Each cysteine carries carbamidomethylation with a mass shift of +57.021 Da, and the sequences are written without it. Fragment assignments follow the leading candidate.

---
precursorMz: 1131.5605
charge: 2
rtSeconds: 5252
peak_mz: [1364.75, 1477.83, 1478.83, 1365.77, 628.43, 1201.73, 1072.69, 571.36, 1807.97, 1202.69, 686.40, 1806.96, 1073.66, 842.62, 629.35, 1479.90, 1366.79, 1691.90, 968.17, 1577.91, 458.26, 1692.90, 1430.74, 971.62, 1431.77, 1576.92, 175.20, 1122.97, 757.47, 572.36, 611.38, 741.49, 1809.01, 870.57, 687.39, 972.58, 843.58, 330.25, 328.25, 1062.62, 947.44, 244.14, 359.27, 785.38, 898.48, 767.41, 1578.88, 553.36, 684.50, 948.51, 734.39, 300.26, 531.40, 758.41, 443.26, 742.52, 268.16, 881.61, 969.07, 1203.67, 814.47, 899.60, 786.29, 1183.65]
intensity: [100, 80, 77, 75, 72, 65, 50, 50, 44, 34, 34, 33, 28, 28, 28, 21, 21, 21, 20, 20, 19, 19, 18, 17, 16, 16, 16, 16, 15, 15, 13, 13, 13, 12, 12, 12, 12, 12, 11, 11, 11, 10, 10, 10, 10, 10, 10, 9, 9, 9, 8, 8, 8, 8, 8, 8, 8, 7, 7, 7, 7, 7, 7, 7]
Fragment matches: 175.20 [y1] | 300.26 [a2] | 328.25 [b2] | 531.40 [y4] | 553.36 [b4-H2O] | 571.36 [b4] | 572.36 [b4 isotope] | 611.38 [y5-NH3] | 628.43 [y5] | 629.35 [y5 isotope] | 686.40 [b5] | 687.39 [b5 isotope] | 741.49 [y6] | 742.52 [y6 isotope] | 757.47 [a6] | 767.41 [b6-H2O] | 785.38 [b6] | 842.62 [y7] | 843.58 [y7 isotope] | 870.57 [a7] | 881.61 [b7-NH3] | 898.48 [b7] | 899.60 [b7 isotope] | 968.17 [y16^2] | 971.62 [y8] | 972.58 [y8 isotope] | 1072.69 [y9] | 1073.66 [y9 isotope] | 1122.97 [precursor-H2O^2] | 1183.65 [y10-H2O] | 1201.73 [y10] | 1202.69 [y10 isotope] | 1364.75 [y11] | 1365.77 [y11 isotope] | 1477.83 [y12] | 1478.83 [y12 isotope] | 1576.92 [y13] | 1691.90 [y14] | 1692.90 [y14 isotope] | 1806.96 [y15] | 1807.97 [y15 isotope]
Likeliest peptide: (fo)-WLKDDVLYETETLPNLER
Reliability: strong, 85%
Other contenders: none
Modified residues: formylation on the N-terminus | Elemental formula: C102H156N24O34 | Monoisotopic mass: 2261.1216 Da | Intensity explained: 81% | Cleavages seen: 14 of 17 | Source protein: Myomesin-2 (MYOM2, P54296) | Observed mass: 2261.106 Da | Order not shown by the fragments: W1-L2, N15-E17

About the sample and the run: The sample is from Homo sapiens. The sample: material: skeletal muscle biopsy; clinical group: healthy (no neuromuscular disorder); extract: whole tissue protein lysate, tryptic digest. Proteins were cut into peptides with trypsin. Acquisition: HCD on Orbitrap Fusion Lumos. Fragment tolerance: 0.5 m/z.